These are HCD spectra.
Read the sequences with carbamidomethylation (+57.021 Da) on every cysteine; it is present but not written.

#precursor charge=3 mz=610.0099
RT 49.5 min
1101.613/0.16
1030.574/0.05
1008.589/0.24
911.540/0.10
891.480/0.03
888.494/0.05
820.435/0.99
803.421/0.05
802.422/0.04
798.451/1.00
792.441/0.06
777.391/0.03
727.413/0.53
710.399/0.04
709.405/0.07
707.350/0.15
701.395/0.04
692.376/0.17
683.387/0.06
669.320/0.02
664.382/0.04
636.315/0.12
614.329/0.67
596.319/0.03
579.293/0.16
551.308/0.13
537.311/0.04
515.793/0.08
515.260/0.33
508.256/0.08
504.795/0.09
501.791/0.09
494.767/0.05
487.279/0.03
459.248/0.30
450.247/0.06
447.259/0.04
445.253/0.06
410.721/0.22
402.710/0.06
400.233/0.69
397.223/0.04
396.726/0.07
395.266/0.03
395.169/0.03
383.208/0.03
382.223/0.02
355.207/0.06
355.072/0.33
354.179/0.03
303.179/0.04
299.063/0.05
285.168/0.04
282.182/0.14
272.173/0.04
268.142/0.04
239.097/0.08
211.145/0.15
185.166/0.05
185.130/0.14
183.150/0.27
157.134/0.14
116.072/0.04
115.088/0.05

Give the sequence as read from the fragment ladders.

The precursor ion at m/z 610.0099 carries charge 3+, so its neutral mass is 1827.008 Da.

y ladder (C-terminus first), start = water + proton (19.018):
y1 116.072: +97.054 = P
y2 272.173: +156.101 = R
y3 400.233: +128.060 = Q
y4 515.260: +115.027 = D
y5 614.329: +99.069 = V
y6 727.413: +113.084 = L/I
y7 798.451: +71.038 = A
y8 911.540: +113.089 = L/I
y9 1008.589: +97.049 = P
Last y -> MH+ (whole peptide): 819.43 = a gap that this step does not resolve

Starting from a proton (1.007), the b series reads from the N-terminus:
b2 185.130: +184.123 = a gap that could be A + L/I
b? 450.247: +265.117 = a gap that could be H + Q
b? 579.293: +129.046 = E
b? 692.376: +113.083 = L/I
b? 820.435: +128.059 = Q
b? 1030.574: +210.139 = a gap that could be L/I + P
b? 1101.613: +71.039 = A

Combined: [184.123 Da][265.117 Da]ELQPLALVDQRP. These steps give only the mass of each gap. Each L may be isoleucine.

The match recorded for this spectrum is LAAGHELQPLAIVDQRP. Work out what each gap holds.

184.123 = LA (calculated 184.121)
265.117 = AGH (calculated 265.117)
The whole peptide comes to 1827.000 Da, against 1827.008 measured.

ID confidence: near certain, 99%
Peak assignments: 116.072 -> y1, 272.173 -> y2, 400.233 -> y3, 515.260 -> y4, 614.329 -> y5, 727.413 -> y6, 798.451 -> y7, 911.540 -> y8, 1008.589 -> y9, 504.795 -> y9 2+, 185.130 -> b2, 450.247 -> b5, 579.293 -> b6, 692.376 -> b7, 820.435 -> b8, 410.721 -> b8 2+, 459.248 -> b9 2+, 1030.574 -> b10, 515.793 -> b10 2+, 1101.613 -> b11, 551.308 -> b11 2+, 382.223 -> y3-H2O, 383.208 -> y3-NH3, 596.319 -> y5-H2O, 709.405 -> y6-H2O, 355.207 -> y6-H2O 2+, 802.422 -> b8-H2O, 157.134 -> a2, 664.382 -> a7, 792.441 -> a8, 183.150 -> PL-CO internal, 211.145 -> PL internal, 282.182 -> PLA internal, 285.168 -> QR internal, 395.169 -> AGHE internal, 395.266 -> PLAI internal, 508.256 -> HELQ internal